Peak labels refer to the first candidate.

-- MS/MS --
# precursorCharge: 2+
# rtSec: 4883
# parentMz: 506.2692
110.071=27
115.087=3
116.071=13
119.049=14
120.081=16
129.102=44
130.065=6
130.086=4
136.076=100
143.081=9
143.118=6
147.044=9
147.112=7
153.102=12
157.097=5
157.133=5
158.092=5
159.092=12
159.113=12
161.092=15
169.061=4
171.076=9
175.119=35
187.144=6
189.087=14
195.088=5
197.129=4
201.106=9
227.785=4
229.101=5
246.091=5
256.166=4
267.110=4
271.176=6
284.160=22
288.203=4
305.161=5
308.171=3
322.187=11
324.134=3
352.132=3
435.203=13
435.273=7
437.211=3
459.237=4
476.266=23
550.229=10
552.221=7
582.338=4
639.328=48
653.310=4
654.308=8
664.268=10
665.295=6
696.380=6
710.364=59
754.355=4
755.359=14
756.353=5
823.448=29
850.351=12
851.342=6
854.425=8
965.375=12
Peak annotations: y1 175.119; y2 288.203; y4 476.266; y5 639.328; y6 710.364; y7 823.448; b2 189.087; y1-NH3 158.092; y2-NH3 271.176; y4-NH3 459.237; b2-H2O 171.076; b3-H2O 284.160; a2 161.092; int(YGM) 352.132; imm Y 136.076
Sequence: STLAYGMLR
Assignment confidence: 99%
Modified residues: none
Formula: C44H74N12O13S
Calculated monoisotopic mass: 1010.5219 Da
Error: +1.9 ppm
Bond coverage: 6 of 8
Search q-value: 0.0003
Source protein: tRNA (guanine(6)-N(2))-methyltransferase THUMP3 (Thumpd3, P97770)
Position in protein: 307-315
Organism: Mus musculus
Measured neutral mass: 1010.524 Da
Probable co-eluting peptide: YPMEHGIVKDWNDMER [z=4] - y3 435.203; y4 550.229; y5 664.268; y6 850.351; y7 965.375

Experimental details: The biological source of the sample is Mus musculus. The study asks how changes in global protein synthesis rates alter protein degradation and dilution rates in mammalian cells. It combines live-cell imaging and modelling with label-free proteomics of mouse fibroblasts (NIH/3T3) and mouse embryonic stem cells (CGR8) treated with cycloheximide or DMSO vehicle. Proteolytic enzyme: trypsin. Peptides were fragmented with HCD and the spectra were recorded on Orbitrap Exploris 480.